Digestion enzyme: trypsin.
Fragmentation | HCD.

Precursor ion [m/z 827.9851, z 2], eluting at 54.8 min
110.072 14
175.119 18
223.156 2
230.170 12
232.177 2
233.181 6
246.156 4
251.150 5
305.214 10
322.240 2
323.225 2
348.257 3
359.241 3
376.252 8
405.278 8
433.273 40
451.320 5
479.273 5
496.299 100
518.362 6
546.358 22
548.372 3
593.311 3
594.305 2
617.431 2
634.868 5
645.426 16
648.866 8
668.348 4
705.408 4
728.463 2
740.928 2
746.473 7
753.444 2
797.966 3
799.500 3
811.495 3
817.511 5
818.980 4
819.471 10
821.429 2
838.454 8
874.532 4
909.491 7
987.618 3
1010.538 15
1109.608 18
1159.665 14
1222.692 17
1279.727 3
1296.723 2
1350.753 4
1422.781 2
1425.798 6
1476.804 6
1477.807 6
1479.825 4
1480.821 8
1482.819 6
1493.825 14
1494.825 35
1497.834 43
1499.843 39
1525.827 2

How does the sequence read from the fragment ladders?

In neutral form, the 2+ precursor at m/z 827.9851 has a mass of 1653.956 Da.

Reading the y ions from the C-terminus, with water plus a proton (19.018) as the start:
y1 175.119: +156.101 = R
y2 246.156: +71.037 = A
y3 359.241: +113.085 = L/I
y4 496.299: +137.058 = H
y6 668.348: +172.049 = a gap consistent with D + G
y8 838.454: +170.106 = a gap consistent with A + V, or G + L/I
y9 909.491: +71.037 = A
y10 1010.538: +101.047 = T
y11 1109.608: +99.070 = V
y12 1222.692: +113.084 = L/I
Last y ion to whole peptide (MH+): 432.27 = Q with the terminal +304.21

b ladder, starting at 1.007 for a proton, read from the N-terminus:
b1 433.273: +432.266 = Q with the terminal +304.21
b2 546.358: +113.085 = L/I
b3 645.426: +99.068 = V
b4 746.473: +101.047 = T
b5 817.511: +71.038 = A
b6 874.532: +57.021 = G
b7 987.618: +113.086 = L/I
b9 1159.665: +172.047 = a gap consistent with D + G
b10 1296.723: +137.058 = H
The last b ion falls 340.23 short of MH+ minus water, which corresponds to a gap that this step does not resolve

From these steps alone: [TMTpro]-QLVTAGL<172.047>HLAR. Leu and Ile weigh the same, so both are written L.

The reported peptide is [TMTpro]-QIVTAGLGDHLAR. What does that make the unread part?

Gap 172.047 -> GD (172.048)
Total: 1653.949 Da calculated, 1653.956 Da from the precursor.

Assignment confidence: 0.99
Annotation: immonium H = 110.07 | y1 = 175.12 | internal-HL-CO = 223.16 | y2 = 246.16 | internal-HL = 251.15 | intact tag = 305.21 | y3 = 359.24 | a1 = 405.28 | b1 = 433.27 | y4-NH3 = 479.27 | y4 = 496.30 | a2 = 518.36 | b2 = 546.36 | y5-H2O = 593.31 | y5-NH3 = 594.31 | a3 = 617.43 | b3 = 645.43 | b10++ = 648.87 | y6 = 668.35 | b11++ = 705.41 | b4-H2O = 728.46 | b12++ = 740.93 | b4 = 746.47 | b5-H2O = 799.50 | b5 = 817.51 | precursor-H2O++ = 818.98 | precursor-NH3++ = 819.47 | y8-NH3 = 821.43 | y8 = 838.45 | b6 = 874.53 | y9 = 909.49 | b7 = 987.62 | y10 = 1010.54 | y11 = 1109.61 | b9 = 1159.67 | y12 = 1222.69 | b10 = 1296.72